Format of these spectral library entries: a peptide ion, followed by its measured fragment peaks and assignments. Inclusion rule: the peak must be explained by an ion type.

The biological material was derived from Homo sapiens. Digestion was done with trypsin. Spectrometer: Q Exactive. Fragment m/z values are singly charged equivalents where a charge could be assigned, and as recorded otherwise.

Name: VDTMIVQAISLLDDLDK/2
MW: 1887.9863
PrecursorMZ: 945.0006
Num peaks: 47
185.163 22 internal-IV-CO
200.101 22 internal-QA
201.122 16 internal-IS
205.099 58 internal-TM-CO
213.158 25 internal-IV
215.102 92 b2
217.080 23 internal-DT
217.135 26 internal-MI-CO
228.133 32 internal-VQ
233.094 79 internal-TM
245.130 26 internal-MI
262.138 74 y2
298.136 163 b3-H2O
299.169 63 internal-VQA
316.147 400 b3
330.109 67 internal-DTM-H2O
344.141 22 internal-LDD
346.177 77 internal-TMI
348.119 124 internal-DTM
375.221 71 y3
412.255 19 internal-IVQA
419.191 77 a4
429.177 112 b4-H2O
429.231 27 internal-SLLD
445.242 23 internal-TMIV
447.185 153 b4
461.204 216 internal-DTMI
490.247 128 y4
532.274 84 a5
542.259 56 b5-H2O
560.269 198 b5
605.274 219 y5
641.326 32 b6-H2O
659.338 82 b6
718.354 212 y6
787.402 20 b7
831.440 153 y7
858.430 78 b8
918.472 540 y8
1031.554 415 y9
1040.536 54 b10-H2O
1102.593 471 y10
1212.630 50 y11-H2O
1213.616 291 y11-NH3
1230.644 481 y11
1329.716 999 y12
1442.800 244 y13
Conf.: almost certain